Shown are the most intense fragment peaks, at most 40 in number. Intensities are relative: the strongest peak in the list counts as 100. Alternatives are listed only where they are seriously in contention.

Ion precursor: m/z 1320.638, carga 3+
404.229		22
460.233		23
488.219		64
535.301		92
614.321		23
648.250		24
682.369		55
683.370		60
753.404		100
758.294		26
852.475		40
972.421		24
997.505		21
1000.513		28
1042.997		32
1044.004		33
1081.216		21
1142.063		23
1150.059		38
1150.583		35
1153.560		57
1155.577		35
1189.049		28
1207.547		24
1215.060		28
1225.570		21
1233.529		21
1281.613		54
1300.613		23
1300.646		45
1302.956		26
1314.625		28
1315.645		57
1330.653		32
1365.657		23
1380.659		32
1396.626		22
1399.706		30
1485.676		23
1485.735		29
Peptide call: EMNLC[Carbamidomethyl]QTIQN[Deamidated]SLDITLGNDNTAIVFGEDVAFGGVFR
P(correct): 0.60
Next best: EMNLC[Carbamidomethyl]QTIQ[Deamidated]NSLDITLGNDNTAIVFGEDVAFGGVFR (0.15); anything else (0.25)
Identified fragments for the first candidate: 404.229 y3-NH3; 488.219 b4; 535.301 y5; 648.250 b5; 682.369 y6; 753.404 y7; 758.294 b6-H2O; 852.475 y8; 972.421 b8-H2O; 1153.560 y11; 1233.529 b10; 1300.646 y12; 1314.625 prec-H2O^3+; 1399.706 y13; 1485.735 y28^2+

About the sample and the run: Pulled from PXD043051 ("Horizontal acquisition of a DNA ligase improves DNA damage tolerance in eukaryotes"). The sample was sourced from Adineta vaga. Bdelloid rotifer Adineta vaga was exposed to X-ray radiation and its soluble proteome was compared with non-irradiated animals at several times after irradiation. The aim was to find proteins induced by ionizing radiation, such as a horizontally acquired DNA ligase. Sample details: material: whole animal soluble protein extract. Proteolytic enzyme: trypsin. Instrument = timsTOF Pro.